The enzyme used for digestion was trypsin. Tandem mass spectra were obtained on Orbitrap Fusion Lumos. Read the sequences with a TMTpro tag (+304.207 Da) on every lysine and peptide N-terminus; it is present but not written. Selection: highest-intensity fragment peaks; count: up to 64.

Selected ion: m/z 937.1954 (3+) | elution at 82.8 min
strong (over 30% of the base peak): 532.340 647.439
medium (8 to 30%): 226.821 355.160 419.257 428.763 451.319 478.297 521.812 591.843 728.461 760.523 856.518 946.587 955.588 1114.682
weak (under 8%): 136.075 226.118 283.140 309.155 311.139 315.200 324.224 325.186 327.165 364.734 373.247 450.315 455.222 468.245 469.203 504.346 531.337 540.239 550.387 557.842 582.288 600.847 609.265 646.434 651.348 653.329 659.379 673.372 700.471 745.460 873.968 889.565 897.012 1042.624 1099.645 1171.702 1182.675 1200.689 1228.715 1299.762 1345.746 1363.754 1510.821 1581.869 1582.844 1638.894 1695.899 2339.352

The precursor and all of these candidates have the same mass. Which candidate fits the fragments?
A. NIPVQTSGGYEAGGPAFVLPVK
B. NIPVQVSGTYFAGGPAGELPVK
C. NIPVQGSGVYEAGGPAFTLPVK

B
Ion types: b and y; matched: 9 for A, 24 for B and 9 for C.

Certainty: very high
Peak identities:
ion	m/z
imm(Y)	136.075
int. GPA	226.118
int. AGGP	283.140
int. YF	311.139
y3(2+)	324.224
int. PVQ	325.186
int. PAGE	355.160
b1	419.257
y1	451.319
int. PAGEL	468.245
a2	504.346
b2	532.340
y2	550.387
y8(2+)	557.842
y3	647.439
a4	700.471
b4	728.461
y4	760.523
b5	856.518
y5	889.565
y6	946.587
b6	955.588
b7	1042.624
b8	1099.645
y8	1114.682
y9	1171.702
b9-H2O	1182.675
b9	1200.689
y10	1228.715
y11	1299.762
b10-H2O	1345.746
b10	1363.754
b11	1510.821
b12	1581.869
b14	1695.899